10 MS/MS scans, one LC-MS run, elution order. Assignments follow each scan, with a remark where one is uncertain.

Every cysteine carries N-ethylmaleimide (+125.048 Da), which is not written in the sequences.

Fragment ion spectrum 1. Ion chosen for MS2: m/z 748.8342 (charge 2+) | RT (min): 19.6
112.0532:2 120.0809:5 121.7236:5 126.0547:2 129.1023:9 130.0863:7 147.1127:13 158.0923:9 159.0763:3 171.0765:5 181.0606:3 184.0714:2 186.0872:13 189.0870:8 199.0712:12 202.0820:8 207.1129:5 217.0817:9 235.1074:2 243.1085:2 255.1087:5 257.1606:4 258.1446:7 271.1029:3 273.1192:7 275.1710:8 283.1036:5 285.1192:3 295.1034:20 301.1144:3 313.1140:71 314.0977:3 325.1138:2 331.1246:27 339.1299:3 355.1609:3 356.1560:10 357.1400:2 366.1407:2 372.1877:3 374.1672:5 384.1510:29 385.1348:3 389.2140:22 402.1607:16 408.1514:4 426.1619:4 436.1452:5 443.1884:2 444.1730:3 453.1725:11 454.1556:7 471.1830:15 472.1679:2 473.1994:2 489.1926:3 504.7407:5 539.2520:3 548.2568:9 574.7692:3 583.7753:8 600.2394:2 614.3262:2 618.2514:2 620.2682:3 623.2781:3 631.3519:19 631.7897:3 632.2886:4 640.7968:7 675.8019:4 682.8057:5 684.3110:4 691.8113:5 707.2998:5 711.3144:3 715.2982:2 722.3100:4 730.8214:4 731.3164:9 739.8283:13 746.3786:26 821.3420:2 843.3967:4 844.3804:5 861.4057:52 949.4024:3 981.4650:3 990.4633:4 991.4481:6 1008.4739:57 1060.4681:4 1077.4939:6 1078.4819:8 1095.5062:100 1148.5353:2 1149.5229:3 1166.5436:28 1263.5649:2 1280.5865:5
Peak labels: 147.1127 = y1 +K | 275.1710 = y2 +Q | 389.2140 = y3 +N | 631.3519 = y4 +K(gg) | 746.3786 = y5 +D | 861.4057 = y6 +D | 1008.4739 = y7 +F | 504.7407 = y7(2+) | 1095.5062 = y8 +S | 548.2568 = y8(2+) | 1166.5436 = y9 +A | 583.7753 = y9(2+) | 1280.5865 = y10 +N | 640.7968 = y10(2+) | 684.3110 = y11(2+) +S | 217.0817 = b2 +ES | 331.1246 = b3 +N | 402.1607 = b4 +A | 489.1926 = b5 +S | 129.1023 = y1-H2O | 130.0863 = y1-NH3 | 257.1606 = y2-H2O | 258.1446 = y2-NH3 | 372.1877 = y3-NH3 | 614.3262 = y4-NH3 | 843.3967 = y6-H2O | 844.3804 = y6-NH3 | 990.4633 = y7-H2O | 991.4481 = y7-NH3 | 1077.4939 = y8-H2O | 1078.4819 = y8-NH3 | 539.2520 = y8-H2O(2+) | 1148.5353 = y9-H2O | 1149.5229 = y9-NH3 | 574.7692 = y9-H2O(2+) | 1263.5649 = y10-NH3 | 631.7897 = y10-H2O(2+) | 632.2886 = y10-NH3(2+) | 675.8019 = y11-NH3(2+) | 199.0712 = b2-H2O | 313.1140 = b3-H2O | 314.0977 = b3-NH3 | 384.1510 = b4-H2O | 385.1348 = b4-NH3 | 471.1830 = b5-H2O | 472.1679 = b5-NH3 | 618.2514 = b6-H2O | 189.0870 = a2 | 374.1672 = a4 | 739.8283 = p-H2O(2+) | 158.0923 = int NA-CO | 159.0763 = int AS | 184.0714 = int SN-H2O | 186.0872 = int NA | 202.0820 = int SN | 207.1129 = int SF-CO | 235.1074 = int SF | 243.1085 = int NQ | 255.1087 = int SNA-H2O | 273.1192 = int SNA | 473.1994 = int DDK(gg) | 620.2682 = int FDDK(gg) | 120.0809 = imm. F
Possible peptides:
* ESNASFDDK(gg)NQK - 99%
PTMs: a diglycine remnant of ubiquitin on K9; Molecular formula: C60H93N19O26; Intensity explained: 82%

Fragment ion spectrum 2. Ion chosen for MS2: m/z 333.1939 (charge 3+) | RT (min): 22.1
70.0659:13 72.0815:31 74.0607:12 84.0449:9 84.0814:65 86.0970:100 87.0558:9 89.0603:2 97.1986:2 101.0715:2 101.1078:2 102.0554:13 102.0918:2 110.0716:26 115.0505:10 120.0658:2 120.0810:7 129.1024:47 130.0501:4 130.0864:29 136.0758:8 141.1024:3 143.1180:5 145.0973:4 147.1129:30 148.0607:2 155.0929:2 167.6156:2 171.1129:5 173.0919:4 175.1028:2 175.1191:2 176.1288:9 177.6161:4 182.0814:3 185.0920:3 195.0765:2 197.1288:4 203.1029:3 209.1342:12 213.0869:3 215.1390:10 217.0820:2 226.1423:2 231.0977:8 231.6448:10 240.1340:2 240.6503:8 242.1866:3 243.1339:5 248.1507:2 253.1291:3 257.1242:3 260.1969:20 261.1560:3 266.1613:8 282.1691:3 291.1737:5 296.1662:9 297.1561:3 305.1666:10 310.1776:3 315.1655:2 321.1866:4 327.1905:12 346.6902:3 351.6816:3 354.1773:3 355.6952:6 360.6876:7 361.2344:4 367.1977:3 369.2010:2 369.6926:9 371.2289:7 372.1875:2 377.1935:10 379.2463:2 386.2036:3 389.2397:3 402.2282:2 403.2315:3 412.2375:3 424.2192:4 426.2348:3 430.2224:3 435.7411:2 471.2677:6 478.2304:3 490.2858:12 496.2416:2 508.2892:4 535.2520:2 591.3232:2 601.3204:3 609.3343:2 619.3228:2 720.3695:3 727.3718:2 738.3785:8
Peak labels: 147.1129 = y1 +K | 74.0607 = y1(2+) | 260.1969 = y2 +I | 389.2397 = y3 +E | 490.2858 = y4 +T | 266.1613 = b2 +HK | 379.2463 = b3 +L | 508.2892 = b4 +E | 609.3343 = b5 +T | 738.3785 = b6 +E | 369.6926 = b6(2+) | 426.2348 = b7(2+) +I | 129.1024 = y1-H2O | 130.0864 = y1-NH3 | 242.1866 = y2-H2O | 371.2289 = y3-H2O | 601.3204 = y5-H2O | 248.1507 = b2-H2O | 361.2344 = b3-H2O | 591.3232 = b5-H2O | 296.1662 = b5-H2O(2+) | 720.3695 = b6-H2O | 360.6876 = b6-H2O(2+) | 327.1905 = p-H2O(3+) | 203.1029 = int ET-CO | 213.0869 = int ET-H2O | 215.1390 = int LE-CO | 231.0977 = int ET | 243.1339 = int LE | 84.0449 = imm. E-H2O | 84.0814 = imm. K-NH3 | 86.0970 = imm. L/I | 101.1078 = imm. K | 102.0554 = imm. E | 110.0716 = imm. H
Possible peptides:
* HKLETEIK - 98%
PTMs: none; Molecular formula: C44H76N12O14; Intensity explained: 63%

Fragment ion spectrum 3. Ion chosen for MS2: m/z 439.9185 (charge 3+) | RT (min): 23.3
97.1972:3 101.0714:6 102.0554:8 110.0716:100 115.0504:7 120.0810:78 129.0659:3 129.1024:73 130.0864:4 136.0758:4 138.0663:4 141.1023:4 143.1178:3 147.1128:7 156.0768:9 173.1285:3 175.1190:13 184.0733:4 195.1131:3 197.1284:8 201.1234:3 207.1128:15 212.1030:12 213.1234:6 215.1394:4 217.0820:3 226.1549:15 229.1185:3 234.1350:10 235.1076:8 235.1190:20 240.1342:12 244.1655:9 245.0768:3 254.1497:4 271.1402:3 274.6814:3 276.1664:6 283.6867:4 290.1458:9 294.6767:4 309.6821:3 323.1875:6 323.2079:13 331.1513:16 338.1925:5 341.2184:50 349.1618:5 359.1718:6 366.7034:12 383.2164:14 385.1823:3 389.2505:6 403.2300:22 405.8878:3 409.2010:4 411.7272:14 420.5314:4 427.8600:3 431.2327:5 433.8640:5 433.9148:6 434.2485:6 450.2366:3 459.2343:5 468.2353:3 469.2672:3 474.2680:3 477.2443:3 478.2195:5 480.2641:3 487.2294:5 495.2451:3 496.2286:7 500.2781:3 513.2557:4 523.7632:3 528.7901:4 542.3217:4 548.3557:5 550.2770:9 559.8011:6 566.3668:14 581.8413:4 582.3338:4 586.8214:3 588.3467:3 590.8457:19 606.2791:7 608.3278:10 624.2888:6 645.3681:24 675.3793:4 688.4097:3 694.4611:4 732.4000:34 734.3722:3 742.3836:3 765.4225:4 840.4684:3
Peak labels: 147.1128 = y1 +K | 244.1655 = y2 +P | 341.2184 = y3 +P | 566.3668 = y5 +PK | 283.6867 = y5(2+) | 694.4611 = y6 +K | 542.3217 = y9(2+) +NFQ | 590.8457 = y10(2+) +P | 235.1190 = b2 +HP | 349.1618 = b3 +N | 496.2286 = b4 +F | 624.2888 = b5 +Q | 129.1024 = y1-H2O | 130.0864 = y1-NH3 | 226.1549 = y2-H2O | 323.2079 = y3-H2O | 582.3338 = y10-NH3(2+) | 331.1513 = b3-H2O | 478.2195 = b4-H2O | 606.2791 = b5-H2O | 734.3722 = b6-H2O | 480.2641 = b8-H2O(2+) | 528.7901 = b9-H2O(2+) | 468.2353 = a4 | 433.9148 = p-H2O(3+) | 434.2485 = p-NH3(3+) | 195.1131 = int PP | 212.1030 = int PN | 359.1718 = int PNF | 487.2294 = int PNFQ | 101.0714 = imm. Q | 110.0716 = imm. H | 120.0810 = imm. F
Possible peptides:
* HPNFQKPKPPK - 99%
PTMs: none; Molecular formula: C62H96N18O14; Intensity explained: 55%

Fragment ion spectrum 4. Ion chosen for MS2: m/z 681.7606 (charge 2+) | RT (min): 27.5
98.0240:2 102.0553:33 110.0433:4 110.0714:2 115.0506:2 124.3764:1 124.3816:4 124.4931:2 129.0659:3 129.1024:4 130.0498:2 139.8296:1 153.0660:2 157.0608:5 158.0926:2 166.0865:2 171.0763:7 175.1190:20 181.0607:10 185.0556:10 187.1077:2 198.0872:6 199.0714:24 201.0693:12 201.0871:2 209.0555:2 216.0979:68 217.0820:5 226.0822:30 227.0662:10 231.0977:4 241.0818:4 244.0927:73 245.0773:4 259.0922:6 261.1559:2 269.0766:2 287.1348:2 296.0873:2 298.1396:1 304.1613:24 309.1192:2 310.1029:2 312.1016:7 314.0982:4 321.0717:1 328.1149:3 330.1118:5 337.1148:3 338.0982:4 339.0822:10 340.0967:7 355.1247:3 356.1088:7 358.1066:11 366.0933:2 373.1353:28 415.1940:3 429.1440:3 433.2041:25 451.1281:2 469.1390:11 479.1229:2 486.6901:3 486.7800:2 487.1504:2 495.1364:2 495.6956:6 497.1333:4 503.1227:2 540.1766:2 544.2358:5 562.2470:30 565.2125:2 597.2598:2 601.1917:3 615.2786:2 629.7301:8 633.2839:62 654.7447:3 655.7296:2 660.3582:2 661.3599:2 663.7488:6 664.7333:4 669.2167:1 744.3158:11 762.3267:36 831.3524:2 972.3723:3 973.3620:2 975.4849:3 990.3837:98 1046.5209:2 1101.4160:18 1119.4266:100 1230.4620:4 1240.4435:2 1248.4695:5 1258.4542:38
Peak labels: 175.1190 = y1 +R | 304.1613 = y2 +E | 433.2041 = y3 +E | 562.2470 = y4 +E | 633.2839 = y5 +A | 762.3267 = y6 +E | 990.3837 = y7 +C | 495.6956 = y7(2+) | 1119.4266 = y8 +E | 1248.4695 = y9 +E | 244.0927 = b2 +NE | 373.1353 = b3 +E | 601.1917 = b4 +C | 158.0926 = y1-NH3 | 287.1348 = y2-NH3 | 415.1940 = y3-H2O | 544.2358 = y4-H2O | 615.2786 = y5-H2O | 744.3158 = y6-H2O | 972.3723 = y7-H2O | 973.3620 = y7-NH3 | 486.6901 = y7-H2O(2+) | 1101.4160 = y8-H2O | 1230.4620 = y9-H2O | 226.0822 = b2-H2O | 227.0662 = b2-NH3 | 355.1247 = b3-H2O | 356.1088 = b3-NH3 | 216.0979 = a2 | 201.0871 = int EA | 231.0977 = int EE-CO | 241.0818 = int EE-H2O | 259.0922 = int EE | 330.1118 = int EC-CO | 340.0967 = int EC-H2O | 358.1066 = int EC | 429.1440 = int CEA | 469.1390 = int EEC-H2O | 487.1504 = int EEC | 102.0553 = imm. E
Possible peptides:
* NEECEAEEER - 99%
PTMs: only the fixed ones; Molecular formula: C52H79N15O26S; Intensity explained: 75%

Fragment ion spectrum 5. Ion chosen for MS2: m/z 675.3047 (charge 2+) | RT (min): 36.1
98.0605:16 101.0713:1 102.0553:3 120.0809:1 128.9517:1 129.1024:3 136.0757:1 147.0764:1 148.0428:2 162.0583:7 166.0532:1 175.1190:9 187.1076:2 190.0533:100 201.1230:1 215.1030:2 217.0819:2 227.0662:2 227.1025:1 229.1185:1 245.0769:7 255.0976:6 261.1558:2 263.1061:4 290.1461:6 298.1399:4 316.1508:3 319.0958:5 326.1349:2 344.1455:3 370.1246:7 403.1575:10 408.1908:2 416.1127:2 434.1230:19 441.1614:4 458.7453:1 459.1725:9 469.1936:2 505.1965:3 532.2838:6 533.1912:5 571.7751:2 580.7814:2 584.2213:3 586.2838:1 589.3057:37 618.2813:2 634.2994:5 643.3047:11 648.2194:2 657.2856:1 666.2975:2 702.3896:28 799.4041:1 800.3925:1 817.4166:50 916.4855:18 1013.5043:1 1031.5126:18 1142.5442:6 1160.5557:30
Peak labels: 175.1190 = y1 +R | 290.1461 = y2 +D | 532.2838 = y3 +K(gg) | 589.3057 = y4 +G | 702.3896 = y5 +L | 817.4166 = y6 +D | 916.4855 = y7 +V | 458.7453 = y7(2+) | 1031.5126 = y8 +D | 1160.5557 = y9 +E | 580.7814 = y9(2+) | 190.0533 = b1 +(ac)-M(ox) | 319.0958 = b2 +E | 434.1230 = b3 +D | 533.1912 = b4 +V | 648.2194 = b5 +D | 799.4041 = y6-H2O | 800.3925 = y6-NH3 | 1013.5043 = y8-H2O | 1142.5442 = y9-H2O | 571.7751 = y9-H2O(2+) | 255.0976 = b2-CH4SO | 370.1246 = b3-CH4SO | 416.1127 = b3-H2O | 469.1936 = b4-CH4SO | 584.2213 = b5-CH4SO | 162.0583 = a1 | 505.1965 = a4 | 643.3047 = p-CH4SO(2+) | 666.2975 = p-H2O(2+) | 187.1076 = int DV-CO | 201.1230 = int DL-CO | 215.1030 = int DV | 217.0819 = int ED-CO | 227.0662 = int ED-H2O | 229.1185 = int DL | 245.0769 = int ED | 326.1349 = int EDV-H2O | 344.1455 = int EDV | 459.1725 = int EDVD | 102.0553 = imm. E
Possible peptides:
* (ac)-M(ox)EDVDLGK(gg)DR - 99%
PTMs: acetylation on the N-terminus, oxidation on M1 and a diglycine remnant of ubiquitin on K8; Molecular formula: C53H88N16O23S; Intensity explained: 86%

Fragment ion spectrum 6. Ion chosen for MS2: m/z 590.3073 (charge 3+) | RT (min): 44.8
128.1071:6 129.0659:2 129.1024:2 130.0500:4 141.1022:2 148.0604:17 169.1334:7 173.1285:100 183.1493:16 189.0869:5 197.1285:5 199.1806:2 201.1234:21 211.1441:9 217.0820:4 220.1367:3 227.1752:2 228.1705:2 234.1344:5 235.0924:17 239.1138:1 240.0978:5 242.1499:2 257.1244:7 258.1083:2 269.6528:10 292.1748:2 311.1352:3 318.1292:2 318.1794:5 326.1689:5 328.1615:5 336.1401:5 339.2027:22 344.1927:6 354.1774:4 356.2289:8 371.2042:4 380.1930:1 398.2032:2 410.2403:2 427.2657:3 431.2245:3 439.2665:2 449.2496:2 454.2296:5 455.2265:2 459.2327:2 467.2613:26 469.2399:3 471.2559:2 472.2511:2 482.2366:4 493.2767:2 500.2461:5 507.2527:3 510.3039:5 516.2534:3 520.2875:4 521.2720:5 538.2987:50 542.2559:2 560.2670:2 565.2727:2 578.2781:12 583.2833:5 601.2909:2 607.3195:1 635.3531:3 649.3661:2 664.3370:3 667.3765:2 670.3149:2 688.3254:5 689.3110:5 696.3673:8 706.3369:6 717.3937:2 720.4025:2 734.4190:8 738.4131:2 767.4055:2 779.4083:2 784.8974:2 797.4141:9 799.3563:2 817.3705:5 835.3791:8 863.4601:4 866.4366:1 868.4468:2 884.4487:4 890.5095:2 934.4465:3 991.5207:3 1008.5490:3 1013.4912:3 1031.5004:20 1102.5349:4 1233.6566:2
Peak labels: 148.0604 = y1 +E | 235.0924 = y2 +S | 336.1401 = y3 +T | 578.2781 = y4 +K(gg) | 706.3369 = y5 +Q | 835.3791 = y6 +E | 934.4465 = y7 +V | 1031.5004 = y8 +P | 516.2534 = y8(2+) | 1102.5349 = y9 +A | 784.8974 = y13(2+) | 201.1234 = b2 +SI | 667.3765 = b6 | 738.4131 = b7 +A | 717.3937 = b12(2+) | 130.0500 = y1-H2O | 217.0820 = y2-H2O | 318.1292 = y3-H2O | 560.2670 = y4-H2O | 688.3254 = y5-H2O | 689.3110 = y5-NH3 | 817.3705 = y6-H2O | 1013.4912 = y8-H2O | 507.2527 = y8-H2O(2+) | 649.3661 = b6-H2O | 720.4025 = b7-H2O | 173.1285 = a2 | 169.1334 = int PV-CO | 183.1493 = int IP-CO | 189.0869 = int TS | 197.1285 = int PV | 211.1441 = int IP | 240.0978 = int EQ-H2O | 242.1499 = int IQ | 257.1244 = int QQ | 258.1083 = int EQ | 326.1689 = int PVE | 328.1615 = int QQA | 339.2027 = int PIQ | 344.1927 = int K(gg)T | 371.2042 = int QK(gg) | 431.2245 = int K(gg)TS | 454.2296 = int PVEQ | 467.2613 = int PIQQ | 472.2511 = int QK(gg)T | 482.2366 = int EQK(gg)-H2O | 500.2461 = int EQK(gg) | 538.2987 = int PIQQA | 601.2909 = int EQK(gg)T | 635.3531 = int PIQQAP | 696.3673 = int PVEQK(gg) | 797.4141 = int PVEQK(gg)T
Possible peptides:
* SIPIQQAPVEQK(gg)TSE - 99%
PTMs: a diglycine remnant of ubiquitin on K12; Molecular formula: C75H125N21O28; Intensity explained: 77%

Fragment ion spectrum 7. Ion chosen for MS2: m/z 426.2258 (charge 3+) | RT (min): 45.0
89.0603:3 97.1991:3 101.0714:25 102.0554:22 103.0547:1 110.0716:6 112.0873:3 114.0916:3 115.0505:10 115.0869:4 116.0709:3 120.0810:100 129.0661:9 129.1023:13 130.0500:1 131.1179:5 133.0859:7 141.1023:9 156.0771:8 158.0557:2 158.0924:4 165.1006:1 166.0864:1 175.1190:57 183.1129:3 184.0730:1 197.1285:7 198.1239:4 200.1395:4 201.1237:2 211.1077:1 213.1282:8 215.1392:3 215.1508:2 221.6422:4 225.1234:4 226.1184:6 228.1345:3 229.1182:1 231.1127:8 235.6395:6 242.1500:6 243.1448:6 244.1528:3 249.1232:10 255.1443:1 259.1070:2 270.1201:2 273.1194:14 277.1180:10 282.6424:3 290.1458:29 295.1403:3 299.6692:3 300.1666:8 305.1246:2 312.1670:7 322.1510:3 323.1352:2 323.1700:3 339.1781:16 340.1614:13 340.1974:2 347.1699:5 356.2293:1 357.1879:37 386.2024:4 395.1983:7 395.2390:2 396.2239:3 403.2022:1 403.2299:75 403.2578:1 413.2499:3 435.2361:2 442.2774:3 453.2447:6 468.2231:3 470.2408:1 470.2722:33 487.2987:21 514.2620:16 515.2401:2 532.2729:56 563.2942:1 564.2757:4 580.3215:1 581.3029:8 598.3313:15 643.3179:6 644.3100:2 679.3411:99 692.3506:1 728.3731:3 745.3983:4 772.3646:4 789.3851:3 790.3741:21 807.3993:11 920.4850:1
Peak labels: 175.1190 = y1 +R | 290.1458 = y2 +D | 403.2299 = y3 +I | 532.2729 = y4 +E | 679.3411 = y5 +F | 807.3993 = y6 +Q | 920.4850 = y7 +L | 357.1879 = b2 +K(gg)N | 470.2722 = b3 +L | 235.6395 = b3(2+) | 598.3313 = b4 +Q | 299.6692 = b4(2+) | 745.3983 = b5 +F | 158.0924 = y1-NH3 | 273.1194 = y2-NH3 | 386.2024 = y3-NH3 | 514.2620 = y4-H2O | 789.3851 = y6-H2O | 790.3741 = y6-NH3 | 395.1983 = y6-H2O(2+) | 339.1781 = b2-H2O | 340.1614 = b2-NH3 | 453.2447 = b3-NH3 | 580.3215 = b4-H2O | 581.3029 = b4-NH3 | 728.3731 = b5-NH3 | 215.1508 = a1 | 442.2774 = a3 | 200.1395 = int NL-CO | 201.1237 = int ID-CO | 228.1345 = int NL | 229.1182 = int ID | 242.1500 = int LQ | 249.1232 = int FE-CO | 259.1070 = int FE-H2O | 277.1180 = int FE | 101.0714 = imm. Q | 102.0554 = imm. E | 112.0873 = imm. R-NH3 | 120.0810 = imm. F
Possible peptides:
* K(gg)NLQFEIDR - 99%
PTMs: a diglycine remnant of ubiquitin on K1; Molecular formula: C55H89N17O18; Intensity explained: 75%

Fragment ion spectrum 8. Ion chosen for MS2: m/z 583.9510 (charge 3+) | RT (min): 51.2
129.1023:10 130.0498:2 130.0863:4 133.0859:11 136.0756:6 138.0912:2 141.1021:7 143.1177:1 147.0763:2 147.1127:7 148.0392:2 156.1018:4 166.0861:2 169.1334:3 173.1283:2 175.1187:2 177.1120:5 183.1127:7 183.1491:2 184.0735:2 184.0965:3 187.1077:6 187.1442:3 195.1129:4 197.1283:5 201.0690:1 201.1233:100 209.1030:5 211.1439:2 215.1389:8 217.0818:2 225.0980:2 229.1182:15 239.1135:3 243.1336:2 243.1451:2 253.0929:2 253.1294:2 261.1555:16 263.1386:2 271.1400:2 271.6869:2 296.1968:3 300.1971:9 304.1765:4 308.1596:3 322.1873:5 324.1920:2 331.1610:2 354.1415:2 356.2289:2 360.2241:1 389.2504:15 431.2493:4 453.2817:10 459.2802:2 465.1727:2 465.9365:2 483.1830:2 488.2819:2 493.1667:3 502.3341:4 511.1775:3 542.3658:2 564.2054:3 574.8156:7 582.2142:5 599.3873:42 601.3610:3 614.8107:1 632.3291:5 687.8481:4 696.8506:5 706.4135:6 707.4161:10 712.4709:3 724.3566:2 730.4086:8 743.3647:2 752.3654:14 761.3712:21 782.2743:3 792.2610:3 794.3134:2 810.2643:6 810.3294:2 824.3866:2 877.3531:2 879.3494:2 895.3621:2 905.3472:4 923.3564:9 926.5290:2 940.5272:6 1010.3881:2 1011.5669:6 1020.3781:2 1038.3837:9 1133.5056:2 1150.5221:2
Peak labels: 147.1127 = y1 +K | 389.2504 = y2 +K(gg) | 502.3341 = y3 +L | 599.3873 = y4 +P | 300.1971 = y4(2+) | 712.4709 = y5 +I | 940.5272 = y6 +C | 1011.5669 = y7 +A | 574.8156 = y8(2+) +H | 632.3291 = y9(2+) +D | 696.8506 = y10(2+) +E | 761.3712 = y11(2+) +E | 229.1182 = b2 +DL | 810.3294 = b7 | 1038.3837 = b8 +C | 129.1023 = y1-H2O | 130.0863 = y1-NH3 | 687.8481 = y10-H2O(2+) | 752.3654 = y11-H2O(2+) | 1020.3781 = b8-H2O | 201.1233 = a2 | 1010.3881 = a8 | 183.1491 = int IP-CO | 209.1030 = int HA | 211.1439 = int IP | 215.1389 = int LE-CO | 225.0980 = int DH-CO | 243.1336 = int LE | 253.0929 = int DH | 356.2289 = int LK(gg) | 453.2817 = int PLK(gg) | 511.1775 = int EEDH
Possible peptides:
* DLEEDHACIPLK(gg)K - 45%
* DLEEDHACIPIK(gg)K - 45%
The I/L forms fit the peaks equally well.

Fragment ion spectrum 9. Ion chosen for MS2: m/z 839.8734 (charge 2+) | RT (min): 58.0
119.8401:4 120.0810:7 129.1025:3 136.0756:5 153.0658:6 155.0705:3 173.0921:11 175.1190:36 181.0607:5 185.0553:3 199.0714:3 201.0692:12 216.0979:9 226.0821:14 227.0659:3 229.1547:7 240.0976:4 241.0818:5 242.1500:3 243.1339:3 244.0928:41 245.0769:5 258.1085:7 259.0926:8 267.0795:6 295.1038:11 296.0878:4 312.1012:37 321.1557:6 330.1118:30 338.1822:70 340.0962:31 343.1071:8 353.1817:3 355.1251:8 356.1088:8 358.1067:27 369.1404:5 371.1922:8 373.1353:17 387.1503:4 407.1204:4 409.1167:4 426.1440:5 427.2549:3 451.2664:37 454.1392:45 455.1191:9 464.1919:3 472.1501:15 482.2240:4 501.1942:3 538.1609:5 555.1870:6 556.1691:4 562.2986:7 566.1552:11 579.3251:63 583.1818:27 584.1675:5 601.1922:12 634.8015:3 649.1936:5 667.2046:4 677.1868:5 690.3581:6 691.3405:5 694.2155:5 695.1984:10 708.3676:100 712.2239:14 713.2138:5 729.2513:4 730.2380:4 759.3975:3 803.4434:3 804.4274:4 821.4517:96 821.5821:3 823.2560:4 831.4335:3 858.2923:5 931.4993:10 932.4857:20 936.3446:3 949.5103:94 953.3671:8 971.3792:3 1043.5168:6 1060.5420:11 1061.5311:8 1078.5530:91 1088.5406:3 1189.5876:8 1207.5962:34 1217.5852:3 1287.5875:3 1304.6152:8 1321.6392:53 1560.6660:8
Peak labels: 175.1190 = y1 +R | 338.1822 = y2 +Y | 451.2664 = y3 +I | 579.3251 = y4 +Q | 708.3676 = y5 +E | 821.4517 = y6 +L | 949.5103 = y7 +Q | 1078.5530 = y8 +E | 1207.5962 = y9 +E | 1321.6392 = y10 +N | 358.1067 = b2 +EC | 472.1501 = b3 +N | 601.1922 = b4 +E | 730.2380 = b5 +E | 858.2923 = b6 +Q | 971.3792 = b7 +L | 321.1557 = y2-NH3 | 562.2986 = y4-NH3 | 690.3581 = y5-H2O | 691.3405 = y5-NH3 | 803.4434 = y6-H2O | 804.4274 = y6-NH3 | 931.4993 = y7-H2O | 932.4857 = y7-NH3 | 1060.5420 = y8-H2O | 1061.5311 = y8-NH3 | 1189.5876 = y9-H2O | 1304.6152 = y10-NH3 | 340.0962 = b2-H2O | 454.1392 = b3-H2O | 455.1191 = b3-NH3 | 583.1818 = b4-H2O | 584.1675 = b4-NH3 | 712.2239 = b5-H2O | 713.2138 = b5-NH3 | 953.3671 = b7-H2O | 330.1118 = a2 | 216.0979 = int NE-CO | 226.0821 = int NE-H2O | 240.0976 = int EQ-H2O | 241.0818 = int EE-H2O | 242.1500 = int QL | 243.1339 = int LE | 244.0928 = int NE | 258.1085 = int EQ | 259.0926 = int EE | 343.1071 = int CN | 353.1817 = int EQL-H2O | 355.1251 = int NEE-H2O | 369.1404 = int EEQ-H2O | 371.1922 = int EQL | 373.1353 = int NEE | 387.1503 = int EEQ | 501.1942 = int NEEQ | 136.0756 = imm. Y
Possible peptides:
* ECNEEQLEQIYR - 99%
PTMs: only the fixed ones; Molecular formula: C70H107N19O27S; Intensity explained: 82%

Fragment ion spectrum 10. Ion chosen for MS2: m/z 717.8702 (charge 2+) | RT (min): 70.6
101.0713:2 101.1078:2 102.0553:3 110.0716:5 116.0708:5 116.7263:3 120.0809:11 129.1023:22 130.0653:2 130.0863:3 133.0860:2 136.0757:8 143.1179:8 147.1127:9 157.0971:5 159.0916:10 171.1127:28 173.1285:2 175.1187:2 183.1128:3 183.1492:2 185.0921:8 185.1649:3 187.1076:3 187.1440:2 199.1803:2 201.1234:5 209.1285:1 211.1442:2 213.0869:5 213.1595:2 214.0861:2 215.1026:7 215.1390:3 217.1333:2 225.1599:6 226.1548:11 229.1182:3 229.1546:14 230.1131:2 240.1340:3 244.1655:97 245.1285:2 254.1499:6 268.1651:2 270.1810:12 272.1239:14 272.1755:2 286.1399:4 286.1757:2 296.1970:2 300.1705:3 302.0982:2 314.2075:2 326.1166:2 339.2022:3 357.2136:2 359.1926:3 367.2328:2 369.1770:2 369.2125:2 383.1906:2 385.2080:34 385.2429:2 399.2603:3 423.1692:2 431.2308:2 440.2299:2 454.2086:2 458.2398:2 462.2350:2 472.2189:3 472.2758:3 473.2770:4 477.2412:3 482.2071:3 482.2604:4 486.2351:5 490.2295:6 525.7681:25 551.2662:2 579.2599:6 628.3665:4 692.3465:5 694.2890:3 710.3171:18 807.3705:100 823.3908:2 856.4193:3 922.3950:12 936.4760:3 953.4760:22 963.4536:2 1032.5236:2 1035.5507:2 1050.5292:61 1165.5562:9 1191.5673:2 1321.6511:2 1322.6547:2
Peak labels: 147.1127 = y1 +K | 244.1655 = y2 +P | 359.1926 = y3 +D | 472.2758 = y4 +L | 628.3665 = y6 +GV | 856.4193 = y7 +C | 953.4760 = y8 +P | 477.2412 = y8(2+) | 1050.5292 = y9 +P | 525.7681 = y9(2+) | 1165.5562 = y10 +D | 1321.6511 = y12 +GV | 171.1127 = b2 +LG | 270.1810 = b3 +V | 385.2080 = b4 +D | 482.2604 = b5 +P | 807.3705 = b7 +PC | 963.4536 = b9 +GV | 1191.5673 = b11 +LD | 129.1023 = y1-H2O | 130.0863 = y1-NH3 | 226.1548 = y2-H2O | 1032.5236 = y9-H2O | 143.1179 = a2 | 357.2136 = a4 | 157.0971 = int GV | 185.0921 = int DP-CO | 185.1649 = int VL-CO | 187.1076 = int VD-CO | 201.1234 = int LD-CO | 213.0869 = int DP | 213.1595 = int VL | 215.1026 = int VD | 229.1182 = int LD | 272.1239 = int GVD | 326.1166 = int PC | 369.1770 = int GVDP | 423.1692 = int PPC | 482.2071 = int PCGV | 579.2599 = int PPCGV | 692.3465 = int PPCGVL | 710.3171 = int PCGVLD | 101.1078 = imm. K | 1322.6547 = y12 isotope
Possible peptides:
* LGVDPPCGVLDPK - 99%
PTMs: only the fixed ones; Molecular formula: C64H103N15O20S; Intensity explained: 75%

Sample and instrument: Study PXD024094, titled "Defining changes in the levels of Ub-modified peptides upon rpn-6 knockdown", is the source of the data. Organism of origin: Caenorhabditis elegans. Study of how proteasome loss changes ubiquitinated peptides in young adult Caenorhabditis elegans. Day-5 adult worms were fed control vector RNAi or rpn-6 RNAi, and diGly-modified peptides were enriched and quantified label-free. Sample details: material: whole worms; genotype: wild type; time: day 5 of adulthood; extract: diGly (K-ε-GG) peptide enrichment; treatment: rpn-6 RNAi. Digestion protease: trypsin. How were the spectra acquired? On Q Exactive HF, using HCD.